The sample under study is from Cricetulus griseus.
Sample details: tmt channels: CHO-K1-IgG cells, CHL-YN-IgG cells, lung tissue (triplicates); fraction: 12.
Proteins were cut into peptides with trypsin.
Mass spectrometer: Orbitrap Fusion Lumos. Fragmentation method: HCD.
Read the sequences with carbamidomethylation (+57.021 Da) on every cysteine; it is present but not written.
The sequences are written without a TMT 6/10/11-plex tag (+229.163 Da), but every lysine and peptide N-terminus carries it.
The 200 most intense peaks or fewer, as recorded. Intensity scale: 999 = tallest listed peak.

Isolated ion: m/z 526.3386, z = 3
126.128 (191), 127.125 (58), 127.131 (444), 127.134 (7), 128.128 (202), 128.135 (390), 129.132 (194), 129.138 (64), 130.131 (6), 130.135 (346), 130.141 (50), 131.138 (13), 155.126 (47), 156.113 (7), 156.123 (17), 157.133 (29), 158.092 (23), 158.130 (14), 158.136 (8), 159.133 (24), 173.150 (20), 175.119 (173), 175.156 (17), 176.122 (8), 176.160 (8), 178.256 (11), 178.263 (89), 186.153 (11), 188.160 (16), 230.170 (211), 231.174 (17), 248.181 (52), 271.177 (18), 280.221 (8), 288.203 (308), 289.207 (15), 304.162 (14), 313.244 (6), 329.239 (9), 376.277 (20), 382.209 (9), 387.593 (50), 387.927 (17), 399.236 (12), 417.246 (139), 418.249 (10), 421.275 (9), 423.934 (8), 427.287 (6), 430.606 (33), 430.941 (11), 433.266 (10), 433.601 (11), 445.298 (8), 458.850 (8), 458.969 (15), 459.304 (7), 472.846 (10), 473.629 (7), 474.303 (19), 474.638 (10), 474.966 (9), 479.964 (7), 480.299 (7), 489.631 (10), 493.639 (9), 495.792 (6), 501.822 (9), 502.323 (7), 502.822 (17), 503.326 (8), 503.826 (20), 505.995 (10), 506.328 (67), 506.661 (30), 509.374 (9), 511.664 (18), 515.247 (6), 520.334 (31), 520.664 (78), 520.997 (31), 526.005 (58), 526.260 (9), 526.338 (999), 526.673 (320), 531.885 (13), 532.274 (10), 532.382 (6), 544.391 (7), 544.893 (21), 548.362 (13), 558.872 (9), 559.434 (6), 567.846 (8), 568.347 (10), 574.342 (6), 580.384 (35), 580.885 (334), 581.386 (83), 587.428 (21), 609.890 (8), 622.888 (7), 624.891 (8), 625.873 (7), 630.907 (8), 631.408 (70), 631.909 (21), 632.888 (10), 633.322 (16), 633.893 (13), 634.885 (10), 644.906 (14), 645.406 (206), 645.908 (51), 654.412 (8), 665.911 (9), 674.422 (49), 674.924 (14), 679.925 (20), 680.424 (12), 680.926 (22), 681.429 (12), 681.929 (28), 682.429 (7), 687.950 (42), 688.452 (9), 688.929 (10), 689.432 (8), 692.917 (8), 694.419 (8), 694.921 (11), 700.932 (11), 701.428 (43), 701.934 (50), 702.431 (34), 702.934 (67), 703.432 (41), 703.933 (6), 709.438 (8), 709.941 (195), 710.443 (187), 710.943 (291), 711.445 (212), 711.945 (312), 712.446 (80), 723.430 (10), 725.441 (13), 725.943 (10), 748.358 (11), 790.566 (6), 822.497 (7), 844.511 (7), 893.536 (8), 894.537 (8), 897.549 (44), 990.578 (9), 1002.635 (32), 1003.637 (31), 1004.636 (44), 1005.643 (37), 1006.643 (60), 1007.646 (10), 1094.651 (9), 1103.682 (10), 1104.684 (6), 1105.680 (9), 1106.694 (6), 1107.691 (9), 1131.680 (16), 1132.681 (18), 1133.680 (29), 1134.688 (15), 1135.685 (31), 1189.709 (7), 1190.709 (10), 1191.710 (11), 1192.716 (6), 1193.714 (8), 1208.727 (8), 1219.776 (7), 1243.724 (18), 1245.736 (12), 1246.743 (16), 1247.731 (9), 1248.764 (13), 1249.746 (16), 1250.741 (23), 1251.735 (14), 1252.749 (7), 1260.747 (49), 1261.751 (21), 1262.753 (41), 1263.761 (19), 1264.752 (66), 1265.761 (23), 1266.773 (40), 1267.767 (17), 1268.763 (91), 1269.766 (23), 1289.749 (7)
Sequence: KKTDELR, confident
Elemental formula: C61[13C]12H128N15[15N]3O19
Calculated mass: 1575.9917 Da
Error: +1.5 ppm
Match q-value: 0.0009
Neutral mass: 1575.994 Da
Annotation: 526.338 is precursor+++, 127.131 is tag reporter, 128.135 is tag reporter, 130.135 is tag reporter, 580.885 is b4++, 526.673 is precursor+++ 13C, 288.203 is y2, 230.170 is whole tag, 645.406 is b5++, 128.128 is tag reporter, 129.132 is tag reporter, 126.128 is tag reporter, 175.119 is y1, 417.246 is y3, 581.386 is b4++ 13C, 520.664 is precursor-NH3+++, 129.138 is tag reporter, 127.125 is tag reporter, 645.908 is b5++ 13C, 130.141 is tag reporter, 520.997 is precursor-NH3+++ 13C, 520.334 is precursor-H2O+++, 158.092 is y1-NH3, 587.428 is b1, 271.177 is y2-NH3, 231.174 is whole tag 13C, 633.322 is y5, 289.207 is y2 13C, 131.138 is tag reporter, 399.236 is y3-H2O, 472.846 is b2++, 418.249 is y3 13C, 532.274 is y4, 990.578 is y6, 176.122 is y1 13C, 127.134 is tag reporter, 574.342 is internal KTD, 515.247 is y4-NH3, 495.792 is y6++, 559.434 is a1, 130.131 is tag reporter